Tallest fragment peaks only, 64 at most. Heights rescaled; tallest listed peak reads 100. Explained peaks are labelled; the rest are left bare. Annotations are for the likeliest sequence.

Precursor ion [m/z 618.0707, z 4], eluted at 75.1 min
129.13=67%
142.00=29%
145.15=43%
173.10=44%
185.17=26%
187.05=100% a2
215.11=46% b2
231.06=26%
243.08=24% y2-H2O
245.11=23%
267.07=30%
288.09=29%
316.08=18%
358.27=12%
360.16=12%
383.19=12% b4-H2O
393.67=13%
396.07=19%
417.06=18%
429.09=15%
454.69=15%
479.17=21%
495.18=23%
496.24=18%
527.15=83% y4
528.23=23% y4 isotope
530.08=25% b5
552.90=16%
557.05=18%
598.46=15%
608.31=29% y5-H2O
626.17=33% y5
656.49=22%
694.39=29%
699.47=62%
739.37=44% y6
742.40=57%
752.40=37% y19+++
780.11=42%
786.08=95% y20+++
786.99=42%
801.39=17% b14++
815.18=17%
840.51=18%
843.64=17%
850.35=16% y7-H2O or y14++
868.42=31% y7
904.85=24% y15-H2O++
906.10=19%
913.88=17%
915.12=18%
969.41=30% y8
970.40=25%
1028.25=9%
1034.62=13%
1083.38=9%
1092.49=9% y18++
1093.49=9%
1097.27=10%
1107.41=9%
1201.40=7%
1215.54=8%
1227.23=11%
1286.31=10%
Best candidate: ITADELKLKTEEETELVHEEL
Estimated confidence: almost certain
Elemental formula: C107H177N25O41
Theoretical neutral mass: 2468.2534 Da
Error: +0.1 ppm
Share of listed intensity explained: 40%
Cleavages seen: 9 of 20
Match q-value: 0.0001
Neutral mass: 2468.254 Da
Residues the ladder does not order: D4-E5, L6-E13, H18-L21

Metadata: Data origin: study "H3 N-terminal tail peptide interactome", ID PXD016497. Material from Xenopus laevis was analysed. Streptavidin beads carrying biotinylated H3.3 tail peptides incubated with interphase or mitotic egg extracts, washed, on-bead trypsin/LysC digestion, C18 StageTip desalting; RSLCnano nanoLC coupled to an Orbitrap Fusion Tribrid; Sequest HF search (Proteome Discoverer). Sample details: material: egg extract; extract: biotinylated H3.3 N-terminal tail peptide pull-down, streptavidin beads. Proteolysis was carried out with trypsin. The peptide ions were fragmented by HCD. Fragment masses are of low resolution, good to about 0.5 m/z.